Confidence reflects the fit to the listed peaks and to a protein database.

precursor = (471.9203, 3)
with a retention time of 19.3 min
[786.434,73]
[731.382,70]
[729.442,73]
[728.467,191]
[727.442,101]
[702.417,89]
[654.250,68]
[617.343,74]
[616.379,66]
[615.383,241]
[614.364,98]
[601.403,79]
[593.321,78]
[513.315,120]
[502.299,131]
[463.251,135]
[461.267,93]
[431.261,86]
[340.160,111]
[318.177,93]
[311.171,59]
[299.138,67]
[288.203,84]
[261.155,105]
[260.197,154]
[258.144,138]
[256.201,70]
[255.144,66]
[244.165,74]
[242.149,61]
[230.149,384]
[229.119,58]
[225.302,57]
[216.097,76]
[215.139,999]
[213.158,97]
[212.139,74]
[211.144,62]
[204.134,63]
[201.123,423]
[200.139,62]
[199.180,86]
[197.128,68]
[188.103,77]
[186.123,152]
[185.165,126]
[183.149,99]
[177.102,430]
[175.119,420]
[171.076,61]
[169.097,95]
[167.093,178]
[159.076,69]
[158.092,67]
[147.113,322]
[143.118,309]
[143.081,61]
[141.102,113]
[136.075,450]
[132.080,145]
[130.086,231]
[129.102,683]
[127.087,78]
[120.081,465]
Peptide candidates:
* DLYTH(+57.02)LTPIQR: leaning
Assignments:
175.12 y1 +R
513.32 y4 +PIQ
614.36 y5 +T
727.44 y6 +L
461.27 y7++ +H(+57.02)
593.32 y9++ +YT
229.12 b2 +DL
158.09 y1-NH3
201.12 a2
136.08 imm Y

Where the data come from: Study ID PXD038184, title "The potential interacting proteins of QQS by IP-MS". The material is from Arabidopsis thaliana. The sample: material: anthers; time: flower stage 12-15; extract: immunoprecipitate. Enzyme used for proteolysis: trypsin. Spectra from LTQ, fragmentation method HCD.